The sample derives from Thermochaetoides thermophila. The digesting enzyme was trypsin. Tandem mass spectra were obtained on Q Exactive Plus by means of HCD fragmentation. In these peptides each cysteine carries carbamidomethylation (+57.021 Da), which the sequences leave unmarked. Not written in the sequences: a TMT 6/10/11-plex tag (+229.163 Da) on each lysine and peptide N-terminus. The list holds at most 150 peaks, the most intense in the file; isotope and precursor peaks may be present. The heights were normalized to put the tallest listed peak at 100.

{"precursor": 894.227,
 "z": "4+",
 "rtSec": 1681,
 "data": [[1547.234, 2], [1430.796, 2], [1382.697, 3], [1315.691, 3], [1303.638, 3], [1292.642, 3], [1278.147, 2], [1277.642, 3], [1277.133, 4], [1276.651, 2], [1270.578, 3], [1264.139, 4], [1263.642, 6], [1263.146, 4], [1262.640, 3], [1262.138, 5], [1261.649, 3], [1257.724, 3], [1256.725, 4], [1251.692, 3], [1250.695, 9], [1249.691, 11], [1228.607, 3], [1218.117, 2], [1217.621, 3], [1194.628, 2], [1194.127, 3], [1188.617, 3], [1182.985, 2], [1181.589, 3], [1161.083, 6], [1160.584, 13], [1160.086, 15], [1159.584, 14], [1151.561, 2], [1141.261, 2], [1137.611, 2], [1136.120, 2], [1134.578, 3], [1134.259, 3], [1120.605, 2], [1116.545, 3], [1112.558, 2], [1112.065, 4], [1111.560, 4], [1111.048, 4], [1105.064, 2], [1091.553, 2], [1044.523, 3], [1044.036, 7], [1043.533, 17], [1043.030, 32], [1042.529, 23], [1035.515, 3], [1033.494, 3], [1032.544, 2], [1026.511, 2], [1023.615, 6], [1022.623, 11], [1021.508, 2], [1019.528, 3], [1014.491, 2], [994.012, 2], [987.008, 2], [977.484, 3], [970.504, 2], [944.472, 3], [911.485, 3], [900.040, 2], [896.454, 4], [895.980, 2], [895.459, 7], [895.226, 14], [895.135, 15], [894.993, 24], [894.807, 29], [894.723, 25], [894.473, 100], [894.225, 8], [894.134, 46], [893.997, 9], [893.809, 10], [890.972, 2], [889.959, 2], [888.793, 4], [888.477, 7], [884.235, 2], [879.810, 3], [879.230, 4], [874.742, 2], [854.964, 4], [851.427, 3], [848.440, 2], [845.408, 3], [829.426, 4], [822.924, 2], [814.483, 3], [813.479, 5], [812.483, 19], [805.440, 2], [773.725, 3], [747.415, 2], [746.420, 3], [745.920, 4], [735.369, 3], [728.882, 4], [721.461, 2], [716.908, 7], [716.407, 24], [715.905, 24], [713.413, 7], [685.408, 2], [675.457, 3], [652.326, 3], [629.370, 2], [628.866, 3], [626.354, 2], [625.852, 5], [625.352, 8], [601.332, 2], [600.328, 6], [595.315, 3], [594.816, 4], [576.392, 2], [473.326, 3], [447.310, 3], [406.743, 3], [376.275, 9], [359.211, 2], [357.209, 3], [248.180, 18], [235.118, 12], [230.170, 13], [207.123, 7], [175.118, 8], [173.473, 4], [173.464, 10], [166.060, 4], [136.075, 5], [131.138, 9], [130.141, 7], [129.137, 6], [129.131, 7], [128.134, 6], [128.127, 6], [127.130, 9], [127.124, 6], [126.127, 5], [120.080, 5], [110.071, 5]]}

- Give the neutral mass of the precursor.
  3572.879 Da, calculated as (m/z − 1.00728) × 4.

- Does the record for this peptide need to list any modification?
  No modification to report.

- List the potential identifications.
  NQQLVPLPHPHPVNEILDDYLAFERPHR
Estimated confidence: 99%

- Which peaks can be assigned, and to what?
  imm. H: 110.071
imm. F: 120.080
reporter: 126.127
reporter: 127.124
reporter: 127.130
reporter: 128.127
reporter: 128.134
reporter: 129.131
reporter: 129.137
reporter: 130.141
reporter: 131.138
imm. Y: 136.075
y1: 175.118
intact tag: 230.170
y9(2+): 594.816
y9(2+) 13C: 595.315
b3: 600.328
b3 13C: 601.332
b9(2+): 628.866
b9(2+) 13C: 629.370
y10(2+): 652.326
b4: 713.413
b11(2+): 745.920
b11(2+) 13C: 746.420
b5: 812.483
b5 13C: 813.479
b5 13C2: 814.483
y13(2+): 822.924
y21(3+): 851.427
precursor-NH3(4+): 889.959
precursor(4+): 894.225
y15(2+): 944.472
y16(2+): 994.012
b7: 1022.623
y17(2+): 1042.529
y17(2+) 13C: 1043.030
y17(2+) 13C2: 1043.533
y17(2+) 13C3: 1044.036
y18(2+): 1111.048
b18(2+): 1136.120
y19(2+): 1159.584
y19(2+) 13C: 1160.086
y19(2+) 13C2: 1160.584
y19(2+) 13C3: 1161.083
y9: 1188.617
b9: 1256.725
b9 13C: 1257.724
y21(2+): 1276.651
y10: 1303.638

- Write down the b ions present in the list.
  b3, b4, b5, b7, b9, b11 and b18.

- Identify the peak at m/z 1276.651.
  The ion y21(2+) gives the peak at m/z 1276.651; it corresponds to the last 21 residues (PHPHPVNEILDDYLAFERPHR), charge 2+.

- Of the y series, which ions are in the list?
  y1, y9, y10, y13, y15, y16, y17, y18, y19 and y21.